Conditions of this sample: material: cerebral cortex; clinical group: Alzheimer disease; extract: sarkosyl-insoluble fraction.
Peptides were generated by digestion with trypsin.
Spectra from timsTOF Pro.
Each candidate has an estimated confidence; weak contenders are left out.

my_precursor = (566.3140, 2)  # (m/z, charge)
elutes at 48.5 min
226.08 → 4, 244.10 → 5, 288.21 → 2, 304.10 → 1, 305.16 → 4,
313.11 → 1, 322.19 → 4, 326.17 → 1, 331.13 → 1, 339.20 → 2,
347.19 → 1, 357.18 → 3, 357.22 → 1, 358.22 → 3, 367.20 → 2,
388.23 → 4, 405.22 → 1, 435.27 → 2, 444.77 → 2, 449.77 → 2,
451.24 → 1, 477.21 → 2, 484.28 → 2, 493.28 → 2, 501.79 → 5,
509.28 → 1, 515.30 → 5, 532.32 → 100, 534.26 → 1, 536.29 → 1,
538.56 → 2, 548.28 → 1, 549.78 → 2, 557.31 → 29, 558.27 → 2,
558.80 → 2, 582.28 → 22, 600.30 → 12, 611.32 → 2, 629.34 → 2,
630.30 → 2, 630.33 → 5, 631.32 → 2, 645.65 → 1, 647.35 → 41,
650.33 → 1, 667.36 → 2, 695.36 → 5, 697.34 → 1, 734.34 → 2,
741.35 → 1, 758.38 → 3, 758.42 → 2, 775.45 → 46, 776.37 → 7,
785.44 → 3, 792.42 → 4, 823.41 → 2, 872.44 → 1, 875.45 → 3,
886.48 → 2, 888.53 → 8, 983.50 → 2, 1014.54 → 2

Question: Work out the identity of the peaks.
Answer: 322.19 [y2+] | 435.27 [y3+] | 532.32 [y4+] | 647.35 [y5+] | 775.45 [y6+] | 388.23 [y6++] | 888.53 [y7+] | 444.77 [y7++] | 501.79 [y8++] | 244.10 [b2+] | 357.18 [b3+] | 600.30 [b5+] | 697.34 [b6+] | 305.16 [y2-NH3+] | 515.30 [y4-NH3+] | 629.34 [y5-H2O+] | 630.33 [y5-NH3+] | 758.42 [y6-NH3+] | 493.28 [y8-NH3++] | 226.08 [b2-H2O+] | 582.28 [b5-H2O+] | 792.42 [b7-H2O+] | 557.31 [parent-H2O++] | 326.17 [DPL internal]

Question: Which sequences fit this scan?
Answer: ENIKDPLFR, probability 0.99

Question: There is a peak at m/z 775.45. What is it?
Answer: m/z 775.45: y6+, the last 6 residues (KDPLFR), charge 1+.

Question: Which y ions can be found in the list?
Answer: y2, y3, y4, y5, y6, y7 and y8.